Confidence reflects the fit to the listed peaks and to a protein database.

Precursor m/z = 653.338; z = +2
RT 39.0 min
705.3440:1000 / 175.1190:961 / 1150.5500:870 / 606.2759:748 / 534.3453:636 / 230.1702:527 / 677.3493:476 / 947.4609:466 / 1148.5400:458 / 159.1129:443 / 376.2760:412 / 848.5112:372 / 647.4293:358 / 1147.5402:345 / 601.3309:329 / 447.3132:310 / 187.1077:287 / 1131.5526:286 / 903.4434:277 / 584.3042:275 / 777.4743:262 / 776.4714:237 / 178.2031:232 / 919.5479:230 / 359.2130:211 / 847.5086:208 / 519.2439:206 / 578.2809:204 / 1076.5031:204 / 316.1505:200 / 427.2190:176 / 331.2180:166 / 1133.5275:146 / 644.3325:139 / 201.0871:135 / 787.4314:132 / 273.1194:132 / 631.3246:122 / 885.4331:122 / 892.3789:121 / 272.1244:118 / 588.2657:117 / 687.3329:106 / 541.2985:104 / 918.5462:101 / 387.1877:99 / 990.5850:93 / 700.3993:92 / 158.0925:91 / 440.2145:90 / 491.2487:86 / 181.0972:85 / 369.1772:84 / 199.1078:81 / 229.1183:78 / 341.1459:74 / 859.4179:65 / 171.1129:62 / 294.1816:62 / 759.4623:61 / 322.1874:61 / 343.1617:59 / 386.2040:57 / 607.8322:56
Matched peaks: 175.1190 y1 +R, 601.3309 y5, 700.3993 y6 +V, 787.4314 y7 +S, 947.4609 y8 +C[Carbamidomethyl], 359.2130 b1 +[TMT6plex]-E, 519.2439 b2 +C[Carbamidomethyl], 606.2759 b3 +S, 705.3440 b4 +V, 903.4434 b6 +PT, 1131.5526 b8 +LD, 158.0925 y1-NH3, 273.1194 y2-NH3, 386.2040 y3-NH3, 584.3042 y5-NH3, 588.2657 b3-H2O, 687.3329 b4-H2O, 885.4331 b6-H2O, 331.2180 a1, 491.2487 a2, 578.2809 a3, 677.3493 a4, 644.3325 parent-H2O++, 159.1129 internal-SV-CO, 171.1129 internal-PT-CO, 181.0972 internal-PT-H2O, 187.1077 internal-SV, 199.1078 internal-PT, 229.1183 internal-LD, 427.2190 internal-PTLD, 230.1702 intact tag
Candidate: [TMT6plex]-EC[Carbamidomethyl]SVPTLDR - very high, 99%
Monoisotopic mass: 1304.6597 Da
Matched intensity: 55%
Cleavages seen: 6 of 8
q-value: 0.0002
Protein: Complement factor H (Cfh, P06909)
Species: Mus musculus
Order taken from the database: P5-T6, L7-D8

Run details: Species: Mus musculus. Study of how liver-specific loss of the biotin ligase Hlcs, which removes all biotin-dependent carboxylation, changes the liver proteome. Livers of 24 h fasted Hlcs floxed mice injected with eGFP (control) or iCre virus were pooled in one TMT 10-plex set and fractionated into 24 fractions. Sample details: run type: fraction series; material: liver; genotype: Hlcs floxed; time: 24 h fasted; tmt mix: eGFP-injected control and iCre-injected Hlcs liver knockout; fraction: 10. The digest was prepared with trypsin. Setup: Orbitrap Fusion Lumos, HCD.